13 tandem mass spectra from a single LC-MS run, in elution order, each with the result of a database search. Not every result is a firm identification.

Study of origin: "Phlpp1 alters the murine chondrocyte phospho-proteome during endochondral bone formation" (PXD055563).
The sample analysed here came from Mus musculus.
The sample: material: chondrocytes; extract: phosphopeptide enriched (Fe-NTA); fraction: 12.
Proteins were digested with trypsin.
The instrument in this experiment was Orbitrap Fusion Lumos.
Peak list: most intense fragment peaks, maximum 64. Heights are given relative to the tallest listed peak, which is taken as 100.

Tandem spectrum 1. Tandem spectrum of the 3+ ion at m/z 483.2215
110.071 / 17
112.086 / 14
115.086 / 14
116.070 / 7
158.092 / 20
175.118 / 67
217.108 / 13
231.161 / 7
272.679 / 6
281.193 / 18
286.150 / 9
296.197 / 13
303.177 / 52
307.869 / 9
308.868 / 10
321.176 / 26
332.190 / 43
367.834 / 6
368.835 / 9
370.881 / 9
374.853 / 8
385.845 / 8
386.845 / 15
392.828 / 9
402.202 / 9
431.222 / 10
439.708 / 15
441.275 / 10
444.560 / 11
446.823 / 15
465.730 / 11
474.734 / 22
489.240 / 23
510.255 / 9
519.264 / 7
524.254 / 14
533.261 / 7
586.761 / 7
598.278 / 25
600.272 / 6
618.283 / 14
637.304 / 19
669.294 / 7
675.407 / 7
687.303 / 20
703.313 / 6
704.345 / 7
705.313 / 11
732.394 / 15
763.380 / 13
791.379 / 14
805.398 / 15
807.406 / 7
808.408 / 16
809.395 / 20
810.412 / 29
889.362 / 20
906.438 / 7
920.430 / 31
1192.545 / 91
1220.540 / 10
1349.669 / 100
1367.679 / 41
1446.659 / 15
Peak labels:
ion	m/z
y1	175.118
y2	303.177
y4	489.240
y5	618.283
b1++	231.161
b3++	332.190
y1-NH3	158.092
y2-NH3	286.150
y5-H2O	600.272
y6-H3PO4	687.303
y8-H3PO4	889.362
b4-H3PO4	732.394
b5-H3PO4++	431.222
b7-H3PO4++	524.254
Imm-R-NH3	112.086
Possible peptides:
1. [+304.2071]-RSDS[+79.9663]EGEQR 0.95
Chemical formula: C47[13C]7H92N17[15N]2O25P
Source protein: Splicing factor Cactin (Cactin, Q9CS00)
Species: Mus musculus

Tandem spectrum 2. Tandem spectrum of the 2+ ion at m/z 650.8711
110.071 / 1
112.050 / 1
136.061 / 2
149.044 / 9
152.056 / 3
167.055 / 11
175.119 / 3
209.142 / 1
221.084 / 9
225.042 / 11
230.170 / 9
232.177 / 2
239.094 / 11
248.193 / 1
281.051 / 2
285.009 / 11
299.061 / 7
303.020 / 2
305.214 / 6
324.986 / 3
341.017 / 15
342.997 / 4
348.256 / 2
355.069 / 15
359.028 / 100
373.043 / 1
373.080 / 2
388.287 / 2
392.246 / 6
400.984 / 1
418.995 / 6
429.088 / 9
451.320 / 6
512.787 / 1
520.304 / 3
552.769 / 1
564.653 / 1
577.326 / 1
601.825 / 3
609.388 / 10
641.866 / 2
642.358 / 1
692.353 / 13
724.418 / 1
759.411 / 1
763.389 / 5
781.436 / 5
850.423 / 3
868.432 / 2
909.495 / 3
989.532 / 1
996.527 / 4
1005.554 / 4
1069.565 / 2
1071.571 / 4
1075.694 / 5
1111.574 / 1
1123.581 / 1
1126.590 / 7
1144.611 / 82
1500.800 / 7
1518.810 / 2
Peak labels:
ion	m/z
y1	451.320
y3	609.388
y4	724.418
y5	781.436
y6	909.495
b1	392.246
b2	520.304
b3	577.326
b4	692.353
b5	763.389
b6	850.423
precursor-H2O++	641.866
precursor-NH3++	642.358
intact tag	305.214
Possible peptides:
1. [+304.2071]-SQGDASK[+304.2071] 0.90
Chemical formula: C42[13C]14H95N11[15N]4O19
Source protein: Filamin-A (Flna, Q8BTM8)
Species: Mus musculus

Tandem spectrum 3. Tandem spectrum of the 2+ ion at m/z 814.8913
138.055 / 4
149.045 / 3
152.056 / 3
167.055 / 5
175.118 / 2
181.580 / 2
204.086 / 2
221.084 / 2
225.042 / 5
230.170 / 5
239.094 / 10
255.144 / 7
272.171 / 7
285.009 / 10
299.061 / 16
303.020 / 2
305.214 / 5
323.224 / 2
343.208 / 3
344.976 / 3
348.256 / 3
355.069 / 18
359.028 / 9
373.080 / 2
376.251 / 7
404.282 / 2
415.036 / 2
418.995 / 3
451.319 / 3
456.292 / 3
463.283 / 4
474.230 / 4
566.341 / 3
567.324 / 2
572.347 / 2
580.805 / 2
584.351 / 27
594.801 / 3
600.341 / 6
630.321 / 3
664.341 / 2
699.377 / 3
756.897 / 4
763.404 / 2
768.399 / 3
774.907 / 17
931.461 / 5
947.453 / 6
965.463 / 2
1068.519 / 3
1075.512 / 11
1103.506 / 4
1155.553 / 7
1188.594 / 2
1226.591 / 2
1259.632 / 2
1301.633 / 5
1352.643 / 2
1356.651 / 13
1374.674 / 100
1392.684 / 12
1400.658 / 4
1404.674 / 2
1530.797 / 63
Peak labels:
ion	m/z
y1	175.118
y2	272.171
y3	343.208
y4	456.292
y5	584.351
y6	699.377
b1	376.251
b2	463.283
b3	600.341
b4	763.404
y2-NH3	255.144
y5-NH3	567.324
y7-H3PO4	768.399
y8-H3PO4	931.461
y9-H3PO4	1068.519
y10-H3PO4	1155.553
b6-H3PO4	947.453
b6-H3PO4++	474.230
b7-H3PO4	1075.512
b8-H3PO4	1188.594
b8-H3PO4++	594.801
b9-H3PO4	1259.632
b9-H3PO4++	630.321
a1	348.256
a3	572.347
intact tag	305.214
Possible peptides:
1. [+304.2071]-ASHYS[+79.9663]DQLAPR 0.99
Chemical formula: C61[13C]7H107N18[15N]2O24P
Source protein: Protein transport protein Sec16A (Sec16a, E9QAT4)
Species: Mus musculus

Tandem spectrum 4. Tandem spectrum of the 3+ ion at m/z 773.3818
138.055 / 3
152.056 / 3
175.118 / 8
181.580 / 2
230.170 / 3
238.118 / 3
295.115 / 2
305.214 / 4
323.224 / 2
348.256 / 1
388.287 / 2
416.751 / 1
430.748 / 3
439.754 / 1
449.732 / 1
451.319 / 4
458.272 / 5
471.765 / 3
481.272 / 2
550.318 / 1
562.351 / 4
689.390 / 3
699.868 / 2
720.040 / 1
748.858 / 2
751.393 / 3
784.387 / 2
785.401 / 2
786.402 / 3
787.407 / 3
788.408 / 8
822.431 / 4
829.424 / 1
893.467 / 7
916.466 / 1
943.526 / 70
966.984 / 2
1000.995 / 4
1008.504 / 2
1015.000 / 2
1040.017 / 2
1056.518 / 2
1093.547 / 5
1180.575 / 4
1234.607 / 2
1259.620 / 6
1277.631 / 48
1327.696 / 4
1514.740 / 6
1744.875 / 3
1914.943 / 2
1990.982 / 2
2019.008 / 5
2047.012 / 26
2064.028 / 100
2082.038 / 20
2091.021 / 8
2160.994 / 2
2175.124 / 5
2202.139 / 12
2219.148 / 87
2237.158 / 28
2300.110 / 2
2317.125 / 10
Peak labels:
ion	m/z
y1	175.118
y7	751.393
y8	822.431
y9	893.467
y11	1093.547
y12	1180.575
y13	1277.631
b3	550.318
b6++	430.748
b12++	748.858
y4-H2O	458.272
y13-H2O	1259.620
y16-H3PO4	1514.740
b4-NH3	689.390
b7-H3PO4	943.526
b11-H3PO4	1327.696
b12-H3PO4++	699.868
b15-H3PO4++	829.424
b16-H3PO4	1744.875
b18-H3PO4++	966.984
intact tag	305.214
Possible peptides:
1. [+304.2071]-GTSRPGT[+79.9663]PSAEAASTSSTLR 0.95
2. [+304.2071]-GTSRPGTPS[+79.9663]AEAASTSSTLR 0.05
Chemical formula: C85[13C]7H158N27[15N]2O38P
Source protein: General transcription factor IIF subunit 1 (Gtf2f1, Q3THK3)
Species: Mus musculus

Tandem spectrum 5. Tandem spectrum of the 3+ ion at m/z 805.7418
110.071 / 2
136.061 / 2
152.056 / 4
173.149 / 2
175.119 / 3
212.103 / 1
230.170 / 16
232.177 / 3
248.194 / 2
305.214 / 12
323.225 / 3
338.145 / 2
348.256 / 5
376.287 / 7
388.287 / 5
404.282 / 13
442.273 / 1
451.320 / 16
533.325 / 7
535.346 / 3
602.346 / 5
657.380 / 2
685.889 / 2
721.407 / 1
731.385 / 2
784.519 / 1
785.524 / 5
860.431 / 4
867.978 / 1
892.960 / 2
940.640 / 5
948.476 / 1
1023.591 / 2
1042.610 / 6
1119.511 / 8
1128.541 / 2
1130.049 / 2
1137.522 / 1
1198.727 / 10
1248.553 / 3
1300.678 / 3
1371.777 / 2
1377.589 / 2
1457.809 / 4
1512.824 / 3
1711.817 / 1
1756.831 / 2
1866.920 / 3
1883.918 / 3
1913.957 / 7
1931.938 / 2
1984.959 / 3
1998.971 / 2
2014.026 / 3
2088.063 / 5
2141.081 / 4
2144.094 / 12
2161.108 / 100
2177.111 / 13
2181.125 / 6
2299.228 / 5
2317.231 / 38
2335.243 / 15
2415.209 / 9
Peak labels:
ion	m/z
y1	451.320
y3	940.640
y4++	535.346
y5	1198.727
y6++	657.380
y7++	685.889
y8	1457.809
b1	404.282
b2	533.325
y11-H3PO4++	892.960
y12-H3PO4	1913.957
b3-H3PO4	602.346
b4-H3PO4	731.385
b5-H3PO4	860.431
b8-H3PO4	1119.511
b9-H3PO4	1248.553
b10-H3PO4	1377.589
b12-H3PO4	1866.920
a1	376.287
precursor	2415.209
intact tag	305.214
Possible peptides:
1. [+304.2071]-VES[+79.9663]EESGDEEGK[+304.2071]K[+304.2071] 0.99
Chemical formula: C80[13C]21H167N18[15N]6O40P
Source protein: Protein phosphatase 1 regulatory subunit 7 (Ppp1r7, Q3UM45)
Species: Mus musculus

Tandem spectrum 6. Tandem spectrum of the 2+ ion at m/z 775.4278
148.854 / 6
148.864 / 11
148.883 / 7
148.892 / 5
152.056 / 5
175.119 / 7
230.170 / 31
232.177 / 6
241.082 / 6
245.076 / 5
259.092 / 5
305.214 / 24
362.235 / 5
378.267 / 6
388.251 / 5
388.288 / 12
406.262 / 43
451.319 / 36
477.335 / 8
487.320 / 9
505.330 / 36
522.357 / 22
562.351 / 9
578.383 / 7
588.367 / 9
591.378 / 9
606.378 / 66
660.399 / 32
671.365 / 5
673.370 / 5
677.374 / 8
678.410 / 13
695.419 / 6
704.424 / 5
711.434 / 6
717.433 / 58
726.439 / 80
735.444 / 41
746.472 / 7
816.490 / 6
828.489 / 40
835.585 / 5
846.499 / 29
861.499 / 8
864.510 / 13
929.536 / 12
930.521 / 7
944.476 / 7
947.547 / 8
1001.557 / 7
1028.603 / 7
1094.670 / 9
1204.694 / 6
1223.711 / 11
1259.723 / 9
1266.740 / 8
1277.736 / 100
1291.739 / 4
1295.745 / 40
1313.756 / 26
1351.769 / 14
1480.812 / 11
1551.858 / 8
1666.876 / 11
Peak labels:
ion	m/z
y1	451.319
y2	522.357
y6	944.476
b1	406.262
b2	505.330
b3	606.378
b6	861.499
y3-H3PO4	591.378
y4-H3PO4	678.410
y6-H3PO4	846.499
y7-H3PO4	947.547
b2-H2O	487.320
b3-H2O	588.367
b7-H3PO4	930.521
b8-H3PO4	1001.557
a1	378.267
a2	477.335
a3	578.383
precursor-H3PO4++	726.439
intact tag	305.214
Possible peptides:
1. [+304.2071]-TVTPASS[+79.9663]AK[+304.2071] 0.98
Chemical formula: C52[13C]14H115N12[15N]4O23P
Source protein: Dihydropyrimidinase-related protein 2 (Dpysl2, O08553)
Species: Mus musculus

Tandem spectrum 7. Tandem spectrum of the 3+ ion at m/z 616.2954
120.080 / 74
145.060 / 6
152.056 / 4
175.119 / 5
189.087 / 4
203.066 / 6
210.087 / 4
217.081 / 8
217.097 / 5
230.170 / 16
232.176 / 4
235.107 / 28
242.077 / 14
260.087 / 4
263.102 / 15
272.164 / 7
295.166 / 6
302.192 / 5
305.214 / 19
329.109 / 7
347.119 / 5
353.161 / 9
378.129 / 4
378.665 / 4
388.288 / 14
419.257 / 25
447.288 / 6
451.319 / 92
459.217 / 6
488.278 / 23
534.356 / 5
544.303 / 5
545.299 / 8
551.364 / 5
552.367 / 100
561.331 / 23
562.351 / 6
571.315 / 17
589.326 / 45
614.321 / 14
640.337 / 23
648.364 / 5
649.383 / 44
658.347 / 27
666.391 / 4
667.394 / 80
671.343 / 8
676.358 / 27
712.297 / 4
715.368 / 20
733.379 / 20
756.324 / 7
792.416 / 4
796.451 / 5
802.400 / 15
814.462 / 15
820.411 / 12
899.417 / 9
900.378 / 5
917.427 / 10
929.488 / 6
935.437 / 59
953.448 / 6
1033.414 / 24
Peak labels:
ion	m/z
y1	451.319
y2	552.367
y3	667.394
y4	814.462
y5	929.488
b1	419.257
b7	1033.414
y2-H2O	534.356
y3-H2O	649.383
y4-H2O	796.451
b2-H3PO4	488.278
b3-H3PO4	589.326
b4-H3PO4	676.358
b4-H2O	756.324
b5-H3PO4	733.379
b6-H3PO4	820.411
b6-H2O	900.378
b7-H3PO4	935.437
SG internal	145.060
TS internal	189.087
SD internal	203.066
DT internal	217.081
DF-CO internal	235.107
GSD-H2O internal	242.077
GSD internal	260.087
DF internal	263.102
SGSD internal	347.119
DFD internal	378.129
Imm-F	120.080
intact tag	305.214
Possible peptides:
1. [+304.2071]-NS[+79.9663]TSGSDFDTK[+304.2071] 0.95
Chemical formula: C62[13C]14H122N15[15N]4O31P
Source protein: Transcriptional regulator ATRX (Atrx, Q61687)
Species: Mus musculus

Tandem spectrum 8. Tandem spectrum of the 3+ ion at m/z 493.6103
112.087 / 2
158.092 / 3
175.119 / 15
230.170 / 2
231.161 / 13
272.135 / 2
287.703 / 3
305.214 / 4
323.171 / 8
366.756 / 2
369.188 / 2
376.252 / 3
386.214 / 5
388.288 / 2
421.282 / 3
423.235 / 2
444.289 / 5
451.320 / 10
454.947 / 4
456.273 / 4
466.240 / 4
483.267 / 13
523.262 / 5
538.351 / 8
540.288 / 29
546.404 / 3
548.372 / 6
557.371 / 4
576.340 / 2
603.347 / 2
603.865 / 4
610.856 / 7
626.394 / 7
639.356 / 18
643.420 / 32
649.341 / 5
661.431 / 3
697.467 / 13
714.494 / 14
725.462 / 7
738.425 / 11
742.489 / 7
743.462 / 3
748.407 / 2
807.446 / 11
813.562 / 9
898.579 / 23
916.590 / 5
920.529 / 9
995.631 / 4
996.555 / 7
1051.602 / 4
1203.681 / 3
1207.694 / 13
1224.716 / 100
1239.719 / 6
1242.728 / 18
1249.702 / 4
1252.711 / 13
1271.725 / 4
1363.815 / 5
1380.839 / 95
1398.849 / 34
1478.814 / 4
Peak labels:
ion	m/z
y1	175.119
y3	386.214
y4	483.267
y5	540.288
y6	639.356
y7	738.425
b1++	231.161
b2++	287.703
b6	996.555
y1-NH3	158.092
y2-NH3	272.135
y3-NH3	369.188
y4-NH3	466.240
y5-NH3	523.262
y8-H3PO4	807.446
y9-H3PO4	920.529
b2-NH3	557.371
b3-H3PO4	643.420
b4-H3PO4	742.489
b5-H3PO4++	421.282
b6-H3PO4	898.579
b7-H3PO4	995.631
b9-H3PO4++	603.865
a2	546.404
precursor	1478.814
Imm-R-NH3	112.087
intact tag	305.214
Possible peptides:
1. [+304.2071]-RLS[+79.9663]VVGPPNR 0.99
Chemical formula: C55[13C]7H109N18[15N]2O19P
Source protein: Mitogen-activated protein kinase kinase kinase 2 (Map3k2, Q61083)
Species: Mus musculus

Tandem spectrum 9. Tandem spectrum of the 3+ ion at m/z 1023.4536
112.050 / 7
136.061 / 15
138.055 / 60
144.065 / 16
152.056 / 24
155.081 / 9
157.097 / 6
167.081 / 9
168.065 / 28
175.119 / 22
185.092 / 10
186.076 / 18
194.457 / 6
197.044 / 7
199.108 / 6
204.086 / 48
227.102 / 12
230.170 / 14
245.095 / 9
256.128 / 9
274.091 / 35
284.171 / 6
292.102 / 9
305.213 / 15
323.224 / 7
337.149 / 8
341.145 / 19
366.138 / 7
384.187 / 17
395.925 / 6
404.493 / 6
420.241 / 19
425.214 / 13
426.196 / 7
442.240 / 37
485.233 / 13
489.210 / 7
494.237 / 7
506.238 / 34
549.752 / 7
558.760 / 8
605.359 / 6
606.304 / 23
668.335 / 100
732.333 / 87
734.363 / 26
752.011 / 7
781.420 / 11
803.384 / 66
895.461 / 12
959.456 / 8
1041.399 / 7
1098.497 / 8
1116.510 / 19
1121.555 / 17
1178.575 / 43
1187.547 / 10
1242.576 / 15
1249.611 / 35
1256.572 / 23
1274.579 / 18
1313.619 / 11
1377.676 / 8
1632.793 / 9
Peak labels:
ion	m/z
y1	175.119
y4	506.238
y6	732.333
y8	959.456
y11	1242.576
y12	1313.619
b1	420.241
b3	606.304
b4	734.363
y4-CH4SO	442.240
y4-NH3	489.210
y6-CH4SO	668.335
y7-CH4SO	781.420
y8-CH4SO	895.461
y10-CH4SO	1121.555
y11-CH4SO	1178.575
y12-CH4SO	1249.611
y13-CH4SO	1377.676
y16-CH4SO	1632.793
b5-H3PO4	803.384
b8-H3PO4	1116.510
b9-H3PO4	1187.547
b10-H3PO4	1274.579
ASP internal	256.128
PEN internal	341.145
PSAQ internal	384.187
intact tag	305.213
Possible peptides:
1. [+304.2071]-DGEQS[+79.9663]PSEASPSAQAGPENIPEPM[+15.9949]SR 0.98
Chemical formula: C116[13C]7H196N33[15N]2O52PS
Source protein: Trafficking protein particle complex subunit 12 (Trappc12, Q8K2L8)
Species: Mus musculus

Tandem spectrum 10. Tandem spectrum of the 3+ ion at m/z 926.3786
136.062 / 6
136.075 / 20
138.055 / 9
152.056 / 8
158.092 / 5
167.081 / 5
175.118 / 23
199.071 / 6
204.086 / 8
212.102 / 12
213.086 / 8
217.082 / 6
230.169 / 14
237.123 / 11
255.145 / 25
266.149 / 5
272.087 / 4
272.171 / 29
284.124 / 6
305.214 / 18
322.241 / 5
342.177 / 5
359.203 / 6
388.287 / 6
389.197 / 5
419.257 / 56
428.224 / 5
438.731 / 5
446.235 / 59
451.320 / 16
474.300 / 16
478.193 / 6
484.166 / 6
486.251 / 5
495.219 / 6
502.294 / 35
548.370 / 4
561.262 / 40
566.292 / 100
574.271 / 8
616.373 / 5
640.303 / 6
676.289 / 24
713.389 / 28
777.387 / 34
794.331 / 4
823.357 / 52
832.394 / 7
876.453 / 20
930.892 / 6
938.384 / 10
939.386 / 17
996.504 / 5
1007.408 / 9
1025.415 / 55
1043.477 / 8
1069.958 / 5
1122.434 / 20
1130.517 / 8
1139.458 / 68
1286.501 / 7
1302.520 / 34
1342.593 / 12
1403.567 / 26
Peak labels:
ion	m/z
y1	175.118
y2	272.171
y3	359.203
y4	446.235
y5	561.262
y6	676.289
y7	823.357
y8	938.384
y9	1025.415
y10	1139.458
y11	1302.520
y12	1403.567
b1	419.257
b2	566.292
b4	777.387
b5	876.453
y1-NH3	158.092
y2-NH3	255.145
y3-NH3	342.177
y4-H2O	428.224
y9-H2O	1007.408
y10-NH3	1122.434
b2-CH4SO	502.294
b4-CH4SO	713.389
SE-H2O internal	199.071
PN internal	212.102
SE internal	217.082
Imm-Y	136.075
intact tag	305.214
Possible peptides:
1. [+304.2071]-NM[+15.9949]PNVS[+79.9663]DSETYNSDFDDSSPR 0.55
2. [+304.2071]-NM[+15.9949]PNVSDS[+79.9663]ETYNSDFDDSSPR 0.45
Source protein: Deoxynucleotidyltransferase terminal-interacting protein 2 (Dnttip2, Q8R2M2)
Species: Mus musculus

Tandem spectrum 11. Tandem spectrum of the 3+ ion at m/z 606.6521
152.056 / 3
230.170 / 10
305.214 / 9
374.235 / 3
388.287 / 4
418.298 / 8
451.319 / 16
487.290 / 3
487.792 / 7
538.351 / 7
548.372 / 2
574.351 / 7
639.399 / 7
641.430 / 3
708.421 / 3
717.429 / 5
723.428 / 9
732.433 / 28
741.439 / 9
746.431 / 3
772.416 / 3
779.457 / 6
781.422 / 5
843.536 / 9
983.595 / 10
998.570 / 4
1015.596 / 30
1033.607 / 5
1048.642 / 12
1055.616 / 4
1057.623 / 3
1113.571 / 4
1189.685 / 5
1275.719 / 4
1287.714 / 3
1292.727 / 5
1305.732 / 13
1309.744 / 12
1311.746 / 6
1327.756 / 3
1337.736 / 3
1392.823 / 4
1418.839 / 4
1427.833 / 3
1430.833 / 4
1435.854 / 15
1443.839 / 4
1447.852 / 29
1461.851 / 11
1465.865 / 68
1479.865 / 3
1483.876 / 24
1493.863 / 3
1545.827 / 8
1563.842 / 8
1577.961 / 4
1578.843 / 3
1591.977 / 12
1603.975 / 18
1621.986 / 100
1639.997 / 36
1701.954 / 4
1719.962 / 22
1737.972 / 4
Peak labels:
ion	m/z
y1	451.319
y2	538.351
y3	639.399
b1	418.298
y4-H3PO4	708.421
y5-H3PO4	779.457
y7-H3PO4	1048.642
b3-H3PO4	574.351
b5-H3PO4	843.536
intact tag	305.214
Possible peptides:
1. [+304.2071]-LSS[+79.9663]LRAS[+79.9663]TSK[+304.2071] 0.55
2. [+304.2071]-LS[+79.9663]SLRAS[+79.9663]TSK[+304.2071] 0.30
Source protein: Small ribosomal subunit protein eS6 (Rps6, P62754)
Species: Mus musculus

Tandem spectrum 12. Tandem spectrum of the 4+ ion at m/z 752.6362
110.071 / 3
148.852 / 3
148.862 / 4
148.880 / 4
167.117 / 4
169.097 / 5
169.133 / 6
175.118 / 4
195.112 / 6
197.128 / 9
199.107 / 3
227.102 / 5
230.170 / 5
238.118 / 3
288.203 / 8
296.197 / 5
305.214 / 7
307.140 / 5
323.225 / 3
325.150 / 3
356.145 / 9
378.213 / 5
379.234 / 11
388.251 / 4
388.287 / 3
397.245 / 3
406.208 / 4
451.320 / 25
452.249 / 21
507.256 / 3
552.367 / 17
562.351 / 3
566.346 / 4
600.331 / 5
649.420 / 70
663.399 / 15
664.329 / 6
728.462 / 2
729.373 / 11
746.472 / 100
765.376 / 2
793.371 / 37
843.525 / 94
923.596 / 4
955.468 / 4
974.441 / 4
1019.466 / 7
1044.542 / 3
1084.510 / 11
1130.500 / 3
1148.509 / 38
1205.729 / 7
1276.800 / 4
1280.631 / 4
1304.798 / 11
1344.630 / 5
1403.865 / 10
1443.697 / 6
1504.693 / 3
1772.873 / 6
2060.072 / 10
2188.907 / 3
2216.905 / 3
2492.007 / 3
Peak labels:
ion	m/z
y1	451.320
y2	552.367
y3	649.420
y4	746.472
y5	843.525
b1	452.249
b3	664.329
b4	793.371
b6	1019.466
b7	1148.509
b9	1344.630
b10	1443.697
y4-H2O	728.462
b3-CH4SO	600.331
b4-CH4SO	729.373
b6-CH4SO	955.468
b7-CH4SO	1084.510
b7-H2O	1130.500
b9-CH4SO	1280.631
a4	765.376
PP-CO internal	167.117
PA internal	169.097
PV-CO internal	169.133
PP internal	195.112
PV internal	197.128
PT internal	199.107
EP internal	227.102
PVV internal	296.197
EPE internal	356.145
PVVT internal	397.245
intact tag	305.214
Possible peptides:
1. [+304.2071]-M[+15.9949]PDEPEEPVVTVSS[+79.9663]PAVPPPTK[+304.2071] 0.75
2. [+304.2071]-M[+15.9949]PDEPEEPVVTVS[+79.9663]SPAVPPPTK[+304.2071] 0.20
3. [+304.2071]-M[+15.9949]PDEPEEPVVT[+79.9663]VSSPAVPPPTK[+304.2071] 0.05
Source protein: Bromodomain-containing protein 4 (Brd4, Q9ESU6)
Species: Mus musculus

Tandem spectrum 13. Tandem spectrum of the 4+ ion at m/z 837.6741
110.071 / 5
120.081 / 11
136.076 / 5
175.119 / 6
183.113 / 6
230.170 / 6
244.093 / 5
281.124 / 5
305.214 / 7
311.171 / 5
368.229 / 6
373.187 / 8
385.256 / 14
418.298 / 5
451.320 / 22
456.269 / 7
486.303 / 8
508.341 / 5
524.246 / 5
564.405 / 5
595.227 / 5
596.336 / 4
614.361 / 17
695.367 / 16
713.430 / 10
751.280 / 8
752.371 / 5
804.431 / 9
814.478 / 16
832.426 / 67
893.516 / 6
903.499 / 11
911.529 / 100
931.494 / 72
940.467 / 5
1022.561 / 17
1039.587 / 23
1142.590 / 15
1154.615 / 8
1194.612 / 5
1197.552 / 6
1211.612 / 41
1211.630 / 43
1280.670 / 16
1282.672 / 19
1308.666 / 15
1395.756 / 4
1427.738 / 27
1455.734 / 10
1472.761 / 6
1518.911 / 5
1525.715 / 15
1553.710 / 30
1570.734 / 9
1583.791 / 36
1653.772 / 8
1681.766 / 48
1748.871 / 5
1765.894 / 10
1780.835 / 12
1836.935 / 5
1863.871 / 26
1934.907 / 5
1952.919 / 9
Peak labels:
ion	m/z
y1	175.119
y3	385.256
y4	486.303
y5	614.361
y6	713.430
y7	814.478
y8	911.529
y8++	456.269
y9	1039.587
y10	1154.615
y11	1211.630
y12	1282.672
y13	1395.756
b4	695.367
b5	832.426
b6	931.494
b8	1142.590
b11	1553.710
b12	1681.766
b13	1780.835
b15	1952.919
y3-NH3	368.229
y8-H2O	893.516
y9-NH3	1022.561
y11-NH3	1194.612
b9-H3PO4	1211.612
b10-H3PO4	1308.666
b11-H3PO4	1455.734
b12-H3PO4	1583.791
b14-H2O	1863.871
b15-H2O	1934.907
a5	804.431
a6	903.499
a11	1525.715
a12	1653.772
DQ internal	244.093
VPN internal	311.171
PFQ internal	373.187
PNS[+79.9663]PFQ internal	751.280
Imm-H	110.071
Imm-F	120.081
intact tag	305.214
Possible peptides:
1. [+304.2071]-FGGEHVPNS[+79.9663]PFQVTALAGDQPTVQTPLR 0.99
Chemical formula: C140[13C]7H229N38[15N]2O47P
Source protein: Filamin-A (Flna, Q8BTM8)
Species: Mus musculus